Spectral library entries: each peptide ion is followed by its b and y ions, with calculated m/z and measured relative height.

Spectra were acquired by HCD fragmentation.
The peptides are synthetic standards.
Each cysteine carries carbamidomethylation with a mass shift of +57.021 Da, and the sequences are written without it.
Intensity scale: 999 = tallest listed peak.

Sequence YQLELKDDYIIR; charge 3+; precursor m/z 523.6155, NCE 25
175.119/15 [y1]
201.147/3 [y3++]
282.679/3 [y4++]
288.203/23 [y2]
292.129/252 [b2]
401.287/36 [y3]
405.213/25 [b3]
445.735/7 [b7++]
461.753/30 [y7++]
503.248/14 [b8++]
518.295/207 [y8++]
534.256/14 [b4]
564.350/39 [y4]
582.817/105 [y9++]
584.780/2 [b9++]
639.359/999 [y10++]
647.340/7 [b5]
679.377/25 [y5]
703.388/125 [y11++]
794.404/71 [y6]
922.499/26 [y7]
1005.489/6 [b8]
1035.583/17 [y8]
1164.626/3 [y9]
1168.552/2 [b9]

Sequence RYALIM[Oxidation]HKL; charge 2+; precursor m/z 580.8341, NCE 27
260.197/194 [y2]
397.256/79 [y3]
451.239/72 [b7++]
515.287/999 [b8++]
617.377/94 [b5]
764.412/164 [b6]
901.471/205 [b7]

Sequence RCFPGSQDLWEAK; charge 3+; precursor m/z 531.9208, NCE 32
147.113/191 [y1]
159.073/25 [b2++]
218.150/345 [y2]
232.607/17 [b3++]
267.140/21 [y4++]
281.134/73 [b4++]
309.644/49 [b5++]
317.139/181 [b2]
323.682/22 [y5++]
347.193/158 [y3]
353.160/97 [b6++]
445.224/29 [y7++]
464.207/999 [b3]
474.703/20 [b8++]
517.251/22 [y9++]
533.272/427 [y4]
565.777/29 [y10++]
618.282/604 [b5]
646.356/249 [y5]
705.314/193 [b6]
724.325/14 [b12++]
761.383/435 [y6]
889.441/102 [y7]
948.399/159 [b8]
976.473/50 [y8]
1033.495/40 [y9]
1061.483/30 [b9]